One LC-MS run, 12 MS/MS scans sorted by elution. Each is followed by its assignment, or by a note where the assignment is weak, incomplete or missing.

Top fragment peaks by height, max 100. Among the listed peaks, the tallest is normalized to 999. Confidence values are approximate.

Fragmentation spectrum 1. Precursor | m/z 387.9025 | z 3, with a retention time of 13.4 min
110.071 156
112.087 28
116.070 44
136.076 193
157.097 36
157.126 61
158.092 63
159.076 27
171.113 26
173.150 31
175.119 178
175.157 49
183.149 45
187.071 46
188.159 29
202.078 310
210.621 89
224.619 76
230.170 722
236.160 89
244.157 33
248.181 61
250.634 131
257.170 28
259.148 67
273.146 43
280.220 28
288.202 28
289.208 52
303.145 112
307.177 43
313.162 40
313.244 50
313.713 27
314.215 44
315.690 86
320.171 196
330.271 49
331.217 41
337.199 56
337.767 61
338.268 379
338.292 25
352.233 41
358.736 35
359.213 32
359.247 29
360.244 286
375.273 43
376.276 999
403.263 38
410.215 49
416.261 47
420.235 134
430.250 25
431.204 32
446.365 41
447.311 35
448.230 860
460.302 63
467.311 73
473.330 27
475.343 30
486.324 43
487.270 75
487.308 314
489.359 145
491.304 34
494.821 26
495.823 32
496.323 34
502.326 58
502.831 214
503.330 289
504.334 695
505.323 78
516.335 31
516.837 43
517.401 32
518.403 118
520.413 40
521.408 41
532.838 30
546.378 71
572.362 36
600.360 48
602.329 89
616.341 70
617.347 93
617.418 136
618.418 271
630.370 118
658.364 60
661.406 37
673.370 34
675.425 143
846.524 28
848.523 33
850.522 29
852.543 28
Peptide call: YRQPLQK[TMT6plex] (0.95)
Mods: a TMT 6/10/11-plex tag on K7
Intensity explained: 46%
Bonds covered: 5 of 6
Observed mass: 1160.686 Da
Assigned peaks: 376.276 -> y1, 448.230 -> b3, 230.170 -> tag ion, 504.334 -> y2, 487.308 -> y2-NH3, 320.171 -> b2, 136.076 -> imm. Y, 617.418 -> y3, 420.235 -> a3, 630.370 -> a5, 303.145 -> b2-NH3, 224.619 -> b3++, 658.364 -> b5, 273.146 -> b4++, 486.324 -> y2-H2O, 491.304 -> y6-NH3++, 244.157 -> y2-NH3++, 431.204 -> b3-NH3, 359.247 -> y1-NH3, 112.087 -> imm. R-NH3

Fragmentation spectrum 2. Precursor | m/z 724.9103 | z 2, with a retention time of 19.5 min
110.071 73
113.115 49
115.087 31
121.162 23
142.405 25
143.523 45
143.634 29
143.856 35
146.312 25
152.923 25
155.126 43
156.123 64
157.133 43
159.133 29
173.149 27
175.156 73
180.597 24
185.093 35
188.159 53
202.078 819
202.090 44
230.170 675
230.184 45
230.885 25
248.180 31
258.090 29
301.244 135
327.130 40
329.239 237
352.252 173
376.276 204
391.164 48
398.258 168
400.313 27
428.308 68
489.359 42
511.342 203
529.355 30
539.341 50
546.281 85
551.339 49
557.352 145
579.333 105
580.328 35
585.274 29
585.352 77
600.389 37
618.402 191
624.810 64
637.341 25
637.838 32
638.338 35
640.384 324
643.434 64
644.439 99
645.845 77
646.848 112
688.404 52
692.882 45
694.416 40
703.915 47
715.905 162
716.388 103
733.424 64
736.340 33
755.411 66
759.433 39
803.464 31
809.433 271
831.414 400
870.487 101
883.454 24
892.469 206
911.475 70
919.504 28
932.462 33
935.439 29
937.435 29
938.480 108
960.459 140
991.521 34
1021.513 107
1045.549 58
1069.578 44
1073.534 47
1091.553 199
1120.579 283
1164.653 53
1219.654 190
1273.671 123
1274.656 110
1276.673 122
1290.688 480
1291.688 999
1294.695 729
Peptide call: [TMT6plex]-VVEHDELK[TMT6plex], carrying a sodium ion in place of a proton (+21.982 Da) at an undetermined site (0.90)
Observed mass: 1447.806 Da
Assigned peaks: 230.170 -> tag ion, 831.414 -> b5, 1120.579 -> y7, 329.239 -> b1, 892.469 -> y5, 376.276 -> y1, 618.402 -> y3, 715.905 -> precursor-H2O++, 557.352 -> b3, 960.459 -> b6, 301.244 -> a1, 1021.513 -> y6, 110.071 -> imm. H, 428.308 -> b2, 755.411 -> y4, 1045.549 -> a7, 539.341 -> b3-H2O, 1073.534 -> b7, 489.359 -> y2, 600.389 -> y3-H2O, 932.462 -> a6, 529.355 -> a3, 400.313 -> a2

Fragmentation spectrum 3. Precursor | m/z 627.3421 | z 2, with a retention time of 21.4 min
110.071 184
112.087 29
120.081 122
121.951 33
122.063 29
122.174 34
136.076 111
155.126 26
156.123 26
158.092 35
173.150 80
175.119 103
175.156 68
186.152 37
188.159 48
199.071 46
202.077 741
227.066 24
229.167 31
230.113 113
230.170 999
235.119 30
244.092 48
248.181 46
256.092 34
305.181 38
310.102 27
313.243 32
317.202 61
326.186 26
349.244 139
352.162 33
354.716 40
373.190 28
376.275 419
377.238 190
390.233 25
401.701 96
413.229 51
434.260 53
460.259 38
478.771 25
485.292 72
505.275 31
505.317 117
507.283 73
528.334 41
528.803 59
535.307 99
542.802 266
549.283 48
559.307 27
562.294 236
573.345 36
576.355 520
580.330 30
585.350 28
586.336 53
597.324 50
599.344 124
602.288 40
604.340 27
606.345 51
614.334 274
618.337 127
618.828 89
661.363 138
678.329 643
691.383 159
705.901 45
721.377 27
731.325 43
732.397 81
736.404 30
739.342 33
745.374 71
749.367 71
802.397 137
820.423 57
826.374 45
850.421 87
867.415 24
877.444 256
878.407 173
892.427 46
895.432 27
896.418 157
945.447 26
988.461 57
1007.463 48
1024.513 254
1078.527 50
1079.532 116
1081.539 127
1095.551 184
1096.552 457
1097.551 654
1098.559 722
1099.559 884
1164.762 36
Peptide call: [TMT6plex]-FGEDAEK[TMT6plex] (0.99)
Mods: a TMT 6/10/11-plex tag on the N-terminus and a TMT 6/10/11-plex tag on K7
Intensity explained: 33%
Bonds covered: 6 of 6
Protein match: Alkaline phosphatase family protein (EU348_04510, A0A411DJM1)
Location: 374-380
Observed mass: 1252.670 Da
Assigned peaks: 230.170 -> tag ion, 678.329 -> b4, 576.355 -> y3, 376.275 -> y1, 877.444 -> y6, 377.238 -> b1, 878.407 -> b6, 691.383 -> y4, 349.244 -> a1, 618.337 -> precursor-H2O++, 120.081 -> imm. F, 505.317 -> y2, 535.307 -> a3, 618.828 -> precursor-NH3++, 749.367 -> b5, 820.423 -> y5, 434.260 -> b2

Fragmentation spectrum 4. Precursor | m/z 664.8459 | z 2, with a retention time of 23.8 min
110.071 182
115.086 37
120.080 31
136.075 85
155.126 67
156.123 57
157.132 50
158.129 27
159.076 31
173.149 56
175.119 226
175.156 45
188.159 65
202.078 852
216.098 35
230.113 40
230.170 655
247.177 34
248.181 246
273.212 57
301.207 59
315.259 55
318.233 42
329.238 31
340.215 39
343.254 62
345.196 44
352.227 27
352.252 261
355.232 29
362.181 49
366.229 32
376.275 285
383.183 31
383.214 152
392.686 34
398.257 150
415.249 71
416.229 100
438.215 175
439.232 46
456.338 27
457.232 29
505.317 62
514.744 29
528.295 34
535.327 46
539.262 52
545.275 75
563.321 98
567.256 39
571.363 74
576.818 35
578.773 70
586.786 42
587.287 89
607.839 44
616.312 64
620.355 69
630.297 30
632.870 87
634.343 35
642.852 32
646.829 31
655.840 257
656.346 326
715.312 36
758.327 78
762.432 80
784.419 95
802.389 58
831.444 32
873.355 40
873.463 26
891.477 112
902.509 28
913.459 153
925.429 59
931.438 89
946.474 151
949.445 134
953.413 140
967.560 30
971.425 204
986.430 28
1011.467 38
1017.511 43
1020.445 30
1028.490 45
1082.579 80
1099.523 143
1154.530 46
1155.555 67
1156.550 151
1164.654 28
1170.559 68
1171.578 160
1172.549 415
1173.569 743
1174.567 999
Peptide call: [TMT6plex]-IIDMEDAHR (0.80)
Observed mass: 1327.677 Da
Assigned peaks: 230.170 -> tag ion, 656.346 -> precursor-H2O++ 13C, 655.840 -> precursor-H2O++, 175.119 -> y1, 110.071 -> imm. H, 383.214 -> y3, 946.474 -> b6, 758.327 -> y6, 571.363 -> b3, 343.254 -> b1, 315.259 -> a1, 1017.511 -> b7, 873.355 -> y7, 831.444 -> b5, 986.430 -> y8, 456.338 -> b2

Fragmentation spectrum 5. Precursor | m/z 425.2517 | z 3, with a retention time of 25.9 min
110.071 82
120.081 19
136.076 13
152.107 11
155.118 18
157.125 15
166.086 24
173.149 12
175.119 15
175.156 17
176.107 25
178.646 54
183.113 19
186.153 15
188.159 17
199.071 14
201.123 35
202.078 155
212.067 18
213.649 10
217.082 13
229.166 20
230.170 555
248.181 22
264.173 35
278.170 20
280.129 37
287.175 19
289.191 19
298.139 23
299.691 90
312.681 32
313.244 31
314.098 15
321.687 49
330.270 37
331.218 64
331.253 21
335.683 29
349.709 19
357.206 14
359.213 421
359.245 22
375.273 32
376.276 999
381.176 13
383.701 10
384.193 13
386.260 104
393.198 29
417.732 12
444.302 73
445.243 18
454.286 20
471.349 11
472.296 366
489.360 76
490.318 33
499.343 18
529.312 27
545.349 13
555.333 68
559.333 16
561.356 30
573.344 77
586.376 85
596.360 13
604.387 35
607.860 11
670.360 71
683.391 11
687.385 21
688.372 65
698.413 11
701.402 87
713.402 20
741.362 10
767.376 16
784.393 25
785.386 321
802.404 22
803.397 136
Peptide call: [TMT6plex]-ELTDD[Dehydrated]IK[TMT6plex] (0.65); alternatively [TMT6plex]-ELTD[Dehydrated]DIK[TMT6plex] (0.25)
Positional isomers that this scan does not fully resolve.
Observed mass: 1272.733 Da
Assigned peaks, taking the likeliest candidate: 376.276 -> y1, 230.170 -> tag ion, 359.213 -> b1, 472.296 -> b2, 785.386 -> b5, 701.402 -> y4, 586.376 -> y3, 573.344 -> b3, 489.360 -> y2, 444.302 -> a2, 670.360 -> b4-H2O, 555.333 -> b3-H2O, 688.372 -> b4, 331.218 -> a1, 359.245 -> y1-NH3, 454.286 -> b2-H2O, 767.376 -> b5-H2O, 314.098 -> internal TDD[Dehydrated], 199.071 -> internal TD-H2O, 217.082 -> internal TD, 545.349 -> a3, 471.349 -> y2-H2O, 683.391 -> y4-H2O

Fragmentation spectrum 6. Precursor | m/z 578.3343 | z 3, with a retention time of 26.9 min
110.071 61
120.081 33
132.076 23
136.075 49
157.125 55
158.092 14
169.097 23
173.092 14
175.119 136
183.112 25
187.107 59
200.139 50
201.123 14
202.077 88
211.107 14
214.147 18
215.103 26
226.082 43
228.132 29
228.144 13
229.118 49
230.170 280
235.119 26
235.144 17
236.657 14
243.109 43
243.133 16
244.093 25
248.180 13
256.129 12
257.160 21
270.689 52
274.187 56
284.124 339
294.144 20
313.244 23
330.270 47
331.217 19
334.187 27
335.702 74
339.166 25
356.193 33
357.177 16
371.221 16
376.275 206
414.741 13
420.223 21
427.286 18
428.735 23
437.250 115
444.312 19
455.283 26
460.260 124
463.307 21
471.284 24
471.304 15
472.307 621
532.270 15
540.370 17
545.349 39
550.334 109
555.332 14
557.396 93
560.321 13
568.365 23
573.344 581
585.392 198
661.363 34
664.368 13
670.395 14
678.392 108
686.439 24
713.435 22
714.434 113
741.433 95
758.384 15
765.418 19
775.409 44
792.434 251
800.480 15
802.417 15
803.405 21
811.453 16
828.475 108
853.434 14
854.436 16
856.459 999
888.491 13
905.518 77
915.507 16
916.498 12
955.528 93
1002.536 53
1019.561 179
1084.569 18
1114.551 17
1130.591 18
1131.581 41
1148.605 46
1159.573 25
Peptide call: K[TMT6plex]NIENLNQLYVR (0.65); alternatively [TMT6plex]-KNIENLNQLYVR (0.30)
Positional isomers that this scan does not fully resolve.
Protein match: Efflux RND transporter permease subunit (EU348_22145, A0A411DTR5)
Location: 781-792
Observed mass: 1731.981 Da
Assigned peaks, taking the likeliest candidate: 472.307 -> b2, 230.170 -> tag ion, 792.434 -> y6, 585.392 -> b3, 1019.561 -> y8, 175.119 -> y1, 437.250 -> y3, 714.434 -> b4, 550.334 -> y4, 678.392 -> y5, 828.475 -> b5, 557.396 -> a3, 905.518 -> y7, 274.187 -> y2, 1002.536 -> y8-NH3, 136.075 -> imm. Y, 330.270 -> a1, 1148.605 -> y9, 775.409 -> y6-NH3, 1131.581 -> y9-NH3, 661.363 -> y5-NH3, 356.193 -> internal LNQ, 455.283 -> b2-NH3, 339.166 -> internal NIE-H2O, 686.439 -> a4, 471.284 -> b6++, 568.365 -> b3-NH3, 420.223 -> y3-NH3, 257.160 -> y2-NH3, 444.312 -> a2, 1130.591 -> y9-H2O, 811.453 -> b5-NH3, 357.177 -> internal NIE, 800.480 -> a5, 236.657 -> b2++, 158.092 -> y1-NH3, 228.144 -> b2-NH3++, 888.491 -> y7-NH3, 414.741 -> b5++

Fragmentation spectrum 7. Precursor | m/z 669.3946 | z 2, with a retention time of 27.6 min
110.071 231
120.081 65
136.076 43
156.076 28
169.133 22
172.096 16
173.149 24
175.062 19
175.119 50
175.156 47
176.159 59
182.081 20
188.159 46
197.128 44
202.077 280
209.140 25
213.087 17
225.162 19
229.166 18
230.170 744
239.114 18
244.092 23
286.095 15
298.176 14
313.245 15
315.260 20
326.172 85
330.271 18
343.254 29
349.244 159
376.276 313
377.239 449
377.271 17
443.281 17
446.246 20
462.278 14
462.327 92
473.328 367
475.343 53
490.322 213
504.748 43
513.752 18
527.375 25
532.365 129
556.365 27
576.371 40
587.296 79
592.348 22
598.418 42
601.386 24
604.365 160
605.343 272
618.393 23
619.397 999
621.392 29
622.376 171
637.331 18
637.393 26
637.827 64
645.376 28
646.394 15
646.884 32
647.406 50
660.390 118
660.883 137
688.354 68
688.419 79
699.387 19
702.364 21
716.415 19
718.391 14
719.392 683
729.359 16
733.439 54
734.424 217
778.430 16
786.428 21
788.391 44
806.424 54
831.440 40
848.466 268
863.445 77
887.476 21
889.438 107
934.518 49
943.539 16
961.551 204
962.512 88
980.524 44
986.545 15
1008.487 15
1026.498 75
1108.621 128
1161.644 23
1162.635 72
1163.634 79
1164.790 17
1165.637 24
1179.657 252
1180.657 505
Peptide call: [TMT6plex]-FINN[Deamidated]SGVK[TMT6plex] (0.98)
Mods: a TMT 6/10/11-plex tag on the N-terminus, deamidation on N4 and a TMT 6/10/11-plex tag on K8
Intensity explained: 56%
Bonds covered: 7 of 7
Protein match: DNA 3'-5' helicase (EU348_15450, A0A411DQ55)
Location: 662-669
Observed mass: 1336.775 Da
Assigned peaks: 619.397 -> y4, 230.170 -> tag ion, 719.392 -> b4, 377.239 -> b1, 376.276 -> y1, 848.466 -> y6, 734.424 -> y5, 490.322 -> b2, 961.551 -> y7, 604.365 -> b3, 349.244 -> a1, 660.883 -> precursor-NH3++, 532.365 -> y3, 660.390 -> precursor-H2O++, 462.327 -> a2, 962.512 -> b7, 863.445 -> b6, 120.081 -> imm. F, 806.424 -> b5, 475.343 -> y2, 934.518 -> a7, 831.440 -> y6-NH3, 576.371 -> a3, 601.386 -> y4-H2O, 702.364 -> b4-NH3, 716.415 -> y5-H2O, 778.430 -> a5, 943.539 -> y7-H2O

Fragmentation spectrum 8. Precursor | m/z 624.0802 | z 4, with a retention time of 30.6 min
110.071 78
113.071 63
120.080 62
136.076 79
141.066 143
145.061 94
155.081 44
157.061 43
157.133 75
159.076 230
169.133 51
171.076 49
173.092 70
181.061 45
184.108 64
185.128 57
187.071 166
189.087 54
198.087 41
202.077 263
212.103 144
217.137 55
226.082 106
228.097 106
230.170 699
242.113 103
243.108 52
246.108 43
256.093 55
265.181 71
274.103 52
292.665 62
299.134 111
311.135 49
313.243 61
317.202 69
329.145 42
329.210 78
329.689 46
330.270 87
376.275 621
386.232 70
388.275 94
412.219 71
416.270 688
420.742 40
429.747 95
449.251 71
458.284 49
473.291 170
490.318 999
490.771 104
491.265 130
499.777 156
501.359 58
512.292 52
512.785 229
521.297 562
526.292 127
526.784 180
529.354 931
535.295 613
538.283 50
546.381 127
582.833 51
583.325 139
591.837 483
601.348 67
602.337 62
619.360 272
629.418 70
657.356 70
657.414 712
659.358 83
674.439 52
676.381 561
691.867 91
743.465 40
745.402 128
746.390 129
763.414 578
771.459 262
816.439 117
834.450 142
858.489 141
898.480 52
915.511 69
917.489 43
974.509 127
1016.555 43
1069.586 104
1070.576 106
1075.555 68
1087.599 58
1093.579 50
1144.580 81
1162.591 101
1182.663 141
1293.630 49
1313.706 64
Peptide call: no confident match
Observed mass: 2492.292 Da

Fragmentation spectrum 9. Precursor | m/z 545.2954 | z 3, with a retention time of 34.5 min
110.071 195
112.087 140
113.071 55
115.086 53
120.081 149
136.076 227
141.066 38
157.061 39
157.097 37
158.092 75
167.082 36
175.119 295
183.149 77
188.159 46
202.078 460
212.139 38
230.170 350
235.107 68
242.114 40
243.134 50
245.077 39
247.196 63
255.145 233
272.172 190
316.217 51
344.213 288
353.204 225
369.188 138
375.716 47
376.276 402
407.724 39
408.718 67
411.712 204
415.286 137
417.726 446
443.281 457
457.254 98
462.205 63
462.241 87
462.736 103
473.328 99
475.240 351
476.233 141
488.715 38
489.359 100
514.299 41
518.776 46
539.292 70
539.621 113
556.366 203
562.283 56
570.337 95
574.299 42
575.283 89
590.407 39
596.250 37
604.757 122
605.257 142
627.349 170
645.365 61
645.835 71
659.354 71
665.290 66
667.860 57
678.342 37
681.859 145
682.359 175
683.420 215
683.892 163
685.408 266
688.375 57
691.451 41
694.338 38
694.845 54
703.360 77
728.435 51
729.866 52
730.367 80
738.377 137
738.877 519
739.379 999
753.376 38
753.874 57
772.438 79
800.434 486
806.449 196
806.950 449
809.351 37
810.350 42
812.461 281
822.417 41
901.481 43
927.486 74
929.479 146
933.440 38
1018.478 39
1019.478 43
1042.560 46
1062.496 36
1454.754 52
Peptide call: [TMT6plex]-NVIEDELLANPR, carrying a sodium ion in place of a proton (+21.982 Da) at an undetermined site (0.90)
Observed mass: 1632.864 Da
Assigned peaks: 443.281 -> b2, 475.240 -> y8++, 230.170 -> tag ion, 175.119 -> y1, 344.213 -> b1, 812.461 -> y7, 685.408 -> b4, 255.145 -> y2-NH3, 683.420 -> y6, 556.366 -> b3, 272.172 -> y2, 112.087 -> imm. R-NH3, 369.188 -> y3-NH3, 415.286 -> a2, 539.621 -> precursor-NH3+++, 457.254 -> y4, 570.337 -> y5, 158.092 -> y1-NH3, 645.835 -> y11++, 539.292 -> precursor-H2O+++, 316.217 -> a1, 822.417 -> b5, 933.440 -> b6-H2O

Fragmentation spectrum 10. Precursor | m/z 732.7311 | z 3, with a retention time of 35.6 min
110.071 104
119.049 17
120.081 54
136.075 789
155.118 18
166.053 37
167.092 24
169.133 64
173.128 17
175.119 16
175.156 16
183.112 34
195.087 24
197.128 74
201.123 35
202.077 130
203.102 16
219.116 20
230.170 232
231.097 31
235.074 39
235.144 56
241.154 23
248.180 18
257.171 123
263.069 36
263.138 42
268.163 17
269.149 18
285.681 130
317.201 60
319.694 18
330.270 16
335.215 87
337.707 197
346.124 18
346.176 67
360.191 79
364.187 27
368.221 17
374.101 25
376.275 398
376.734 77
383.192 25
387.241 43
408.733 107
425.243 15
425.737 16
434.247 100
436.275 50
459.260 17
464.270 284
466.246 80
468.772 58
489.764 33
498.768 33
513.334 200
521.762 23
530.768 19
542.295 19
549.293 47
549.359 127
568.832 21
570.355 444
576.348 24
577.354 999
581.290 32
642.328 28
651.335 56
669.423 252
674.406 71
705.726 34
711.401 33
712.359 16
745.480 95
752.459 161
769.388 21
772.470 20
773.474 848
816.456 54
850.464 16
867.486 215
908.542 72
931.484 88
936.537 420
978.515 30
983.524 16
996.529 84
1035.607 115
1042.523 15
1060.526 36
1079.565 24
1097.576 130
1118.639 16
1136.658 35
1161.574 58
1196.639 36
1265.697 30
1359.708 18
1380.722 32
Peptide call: [TMT6plex]-SFIPVYVTEN[Deamidated]M[Oxidation]VGHK[TMT6plex] (0.99)
Mods: a TMT 6/10/11-plex tag on the N-terminus, deamidation on N10, oxidation on M11 and a TMT 6/10/11-plex tag on K15
Intensity explained: 88%
Bonds covered: 14 of 14
Protein match: Small ribosomal subunit protein uS19 (rpsS, A0A0N0IVC5)
Location: 56-70
Observed mass: 2195.171 Da
Assigned peaks: 577.354 -> b3, 773.474 -> b5, 136.075 -> imm. Y, 570.355 -> y3, 936.537 -> b6, 376.275 -> y1, 464.270 -> b2, 669.423 -> y4, 230.170 -> tag ion, 867.486 -> y6-CH4SO, 513.334 -> y2, 752.459 -> y5-CH4SO, 1097.576 -> y8-CH4SO, 285.681 -> y3++, 549.359 -> a3, 257.171 -> y2++, 1035.607 -> b7, 408.733 -> y5++, 110.071 -> imm. H, 434.247 -> y6-CH4SO++, 745.480 -> a5, 931.484 -> y6, 335.215 -> y4++, 996.529 -> y7-CH4SO, 466.246 -> y6++, 360.191 -> internal PVY, 376.734 -> y5-CH4SO++, 197.128 -> internal PV, 908.542 -> a6, 674.406 -> b4, 346.176 -> internal YVT-H2O, 169.133 -> internal PV-CO, 317.201 -> b1, 1161.574 -> y8, 235.144 -> internal VY-CO, 120.081 -> imm. F, 816.456 -> y5, 436.275 -> a2, 549.293 -> y8-CH4SO++, 263.138 -> internal VY, 235.074 -> internal N[Deamidated]M[Oxidation]-CO, 1060.526 -> y7, 1196.639 -> y9-CH4SO, 263.069 -> internal N[Deamidated]M[Oxidation], 1136.658 -> b8, 201.123 -> internal VT, 183.112 -> internal VT-H2O, 711.401 -> precursor-CH4SO+++, 498.768 -> y7-CH4SO++, 1380.722 -> b10, 581.290 -> y8++, 231.097 -> internal TE, 1265.697 -> b9, 364.187 -> internal YVT, 195.087 -> internal GH, 167.092 -> internal GH-CO, 521.762 -> y7-H2O++, 530.768 -> y7++, 1359.708 -> y10-CH4SO, 346.124 -> internal TEN[Deamidated], 173.128 -> internal VT-CO, 459.260 -> internal PVYV, 203.102 -> internal TE-CO, 1118.639 -> b8-H2O, 712.359 -> y10++, 1042.523 -> y7-H2O

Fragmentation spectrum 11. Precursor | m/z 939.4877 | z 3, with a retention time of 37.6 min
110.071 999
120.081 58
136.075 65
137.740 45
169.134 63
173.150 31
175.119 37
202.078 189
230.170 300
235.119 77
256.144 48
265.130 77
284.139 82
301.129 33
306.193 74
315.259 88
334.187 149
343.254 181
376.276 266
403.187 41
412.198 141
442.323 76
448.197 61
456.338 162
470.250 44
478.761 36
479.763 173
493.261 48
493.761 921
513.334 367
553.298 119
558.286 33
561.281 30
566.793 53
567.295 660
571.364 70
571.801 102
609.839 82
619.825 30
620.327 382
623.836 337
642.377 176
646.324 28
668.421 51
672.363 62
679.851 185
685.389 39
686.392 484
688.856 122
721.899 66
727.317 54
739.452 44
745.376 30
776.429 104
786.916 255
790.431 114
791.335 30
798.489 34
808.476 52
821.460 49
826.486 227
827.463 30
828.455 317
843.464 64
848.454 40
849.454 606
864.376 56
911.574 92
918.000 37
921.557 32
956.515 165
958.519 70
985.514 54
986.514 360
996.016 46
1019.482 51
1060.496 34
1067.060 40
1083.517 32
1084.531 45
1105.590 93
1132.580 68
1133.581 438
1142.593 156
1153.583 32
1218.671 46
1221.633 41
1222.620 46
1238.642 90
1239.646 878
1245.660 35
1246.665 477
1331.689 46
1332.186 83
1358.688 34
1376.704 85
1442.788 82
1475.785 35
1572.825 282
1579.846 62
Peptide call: none found
Observed mass: 2815.441 Da

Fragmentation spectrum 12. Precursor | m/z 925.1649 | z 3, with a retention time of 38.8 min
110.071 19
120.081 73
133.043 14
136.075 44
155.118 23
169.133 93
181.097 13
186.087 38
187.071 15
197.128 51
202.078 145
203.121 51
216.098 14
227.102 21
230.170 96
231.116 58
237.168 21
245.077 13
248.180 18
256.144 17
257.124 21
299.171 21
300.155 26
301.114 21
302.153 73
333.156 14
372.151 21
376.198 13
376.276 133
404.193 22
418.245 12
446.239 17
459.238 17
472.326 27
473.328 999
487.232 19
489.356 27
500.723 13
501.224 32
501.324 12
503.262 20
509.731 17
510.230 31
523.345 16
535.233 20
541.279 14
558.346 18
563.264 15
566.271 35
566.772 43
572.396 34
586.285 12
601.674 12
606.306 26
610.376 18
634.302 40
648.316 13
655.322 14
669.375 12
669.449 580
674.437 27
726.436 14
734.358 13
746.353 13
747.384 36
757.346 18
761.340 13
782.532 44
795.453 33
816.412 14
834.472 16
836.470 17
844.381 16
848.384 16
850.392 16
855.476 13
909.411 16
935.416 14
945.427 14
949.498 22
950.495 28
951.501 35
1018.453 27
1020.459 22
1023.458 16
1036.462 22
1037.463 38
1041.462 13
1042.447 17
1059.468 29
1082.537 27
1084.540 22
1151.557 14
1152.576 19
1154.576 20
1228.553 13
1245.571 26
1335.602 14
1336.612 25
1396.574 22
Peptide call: VMAAGGFISVNTSGNTLDANAIPVPK[TMT6plex] (0.90)
Mods: a TMT 6/10/11-plex tag on K26
Intensity explained: 63%
Bonds covered: 10 of 25
Observed mass: 2772.473 Da
Assigned peaks: 473.328 -> y2, 669.449 -> y4, 376.276 -> y1, 230.170 -> tag ion, 169.133 -> internal PV-CO, 120.081 -> imm. F, 302.153 -> b3, 231.116 -> b2, 203.121 -> a2, 197.128 -> internal PV, 782.532 -> y5, 634.302 -> b7, 186.087 -> internal AN, 747.384 -> b8, 572.396 -> y3, 606.306 -> a7, 300.155 -> internal LDA, 257.124 -> internal ANA, 301.114 -> internal DAN, 299.171 -> internal NAI, 372.151 -> internal DANA, 237.168 -> y2++, 487.232 -> b6, 459.238 -> a6, 187.071 -> internal DA, 333.156 -> internal AGGF, 216.098 -> internal NT, 816.412 -> b9-H2O

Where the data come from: The origin of the sample is Chryseobacterium sp. P567. Conditions of this sample: strain: WX1; material: cells; time: 24 h; medium: doxycycline degradation medium. Digestion protease: trypsin. Fragmentation: HCD; instrument: Orbitrap Exploris 480.